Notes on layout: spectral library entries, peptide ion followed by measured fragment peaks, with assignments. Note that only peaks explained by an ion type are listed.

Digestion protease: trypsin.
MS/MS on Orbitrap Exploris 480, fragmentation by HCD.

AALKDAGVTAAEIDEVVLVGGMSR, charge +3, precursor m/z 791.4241
    102.05,15.2 [imm(E)]
    175.12,11.1 [y1]
    201.09,9.1 [internal AE]
    201.12,8.9 [internal VT]
    229.12,19.9 [internal ID]
    245.08,15.6 [internal DE]
    262.15,7.9 [y2]
    358.16,21.8 [internal EID]
    385.21,5.6 [internal AAEI]
    405.23,6.3 [b9-H2O^2]
    429.20,5.8 [internal AEID]
    440.75,13.7 [b10-H2O^2]
    449.75,9.4 [b10^2]
    450.21,28.9 [y4]
    457.23,8.2 [internal IDEV]
    485.27,12.0 [b11^2]
    507.23,93.4 [y5]
    549.79,14.8 [b12^2]
    570.32,15.3 [b6]
    606.30,65.3 [y6]
    663.85,7.3 [b14^2]
    719.39,66.2 [y7]
    726.41,24.2 [b8]
    728.37,16.6 [b15^2]
    777.90,6.0 [b16^2]
    809.46,6.9 [b9-H2O]
    818.46,100.0 [y8]
    827.46,15.9 [b9]
    898.50,22.4 [b10]
    917.52,22.9 [y9]
    969.54,17.0 [b11]
    1046.56,12.3 [y10]
    1098.58,31.7 [b12]
    1161.59,31.9 [y11]
    1211.66,7.8 [b13]
    1274.67,8.2 [y12]
    1455.73,6.7 [b15]
Estimated probability: 99%

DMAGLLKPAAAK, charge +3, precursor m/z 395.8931
    104.05,13.3 [imm(M)]
    129.10,66.7 [y1-H2O]
    130.09,15.4 [y1-NH3]
    147.11,26.9 [y1]
    201.12,2.4 [y2-NH3]
    218.15,9.9 [y2]
    219.08,100.0 [a2]
    229.06,6.0 [b2-H2O]
    229.14,9.5 [y5^2]
    240.13,6.3 [internal PAA]
    242.15,20.9 [internal AGL]
    247.07,24.2 [b2]
    260.11,2.1 [internal MAG]
    289.18,4.9 [y3]
    311.17,7.8 [internal PAAA]
    318.11,2.0 [b3]
    349.73,5.8 [y7^2]
    355.23,5.8 [internal AGLL]
    360.22,4.2 [y4]
    368.23,2.8 [internal KPAA]
    375.13,2.7 [b4]
    406.27,6.1 [y8^2]
    434.78,24.1 [y9^2]
    457.28,55.4 [y5]
    470.30,49.8 [y10^2]
    488.22,2.1 [b5]
    535.82,3.6 [y11^2]
    585.37,23.6 [y6]
    698.46,24.3 [y7]
    811.53,2.9 [y8]
    868.56,3.0 [y9]
Estimated probability: 99%

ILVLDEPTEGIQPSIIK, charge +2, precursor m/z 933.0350
    129.10,5.9 [y1-H2O]
    147.11,6.4 [y1]
    185.17,11.2 [internal LV-CO]
    199.11,3.4 [internal PT]
    199.18,26.6 [a2]
    213.16,12.2 [internal LV]
    227.17,79.5 [b2]
    229.12,5.7 [internal LD]
    260.20,8.7 [y2]
    298.18,3.4 [internal PSI]
    326.24,44.6 [b3]
    358.16,9.3 [internal LDE]
    439.33,4.6 [b4]
    441.27,4.5 [internal LVLD]
    457.23,9.7 [internal VLDE]
    554.35,8.9 [b5]
    557.36,38.6 [y5]
    591.85,5.7 [y11^2]
    626.31,4.9 [internal PTEGIQ]
    668.40,6.5 [y6-NH3]
    683.39,7.5 [b6]
    685.43,9.9 [y6]
    855.54,15.0 [y8]
    984.56,6.5 [y9]
    1085.61,7.9 [y10]
    1164.67,4.6 [y11-H2O]
    1182.67,100.0 [y11]
    1311.70,17.3 [y12]
    1312.70,17.5 [y12 M+1]
    1426.75,38.9 [y13]
    1539.83,20.8 [y14]
    1638.88,4.8 [y15]
    1639.89,6.2 [y15 M+1]
Estimated probability: 99%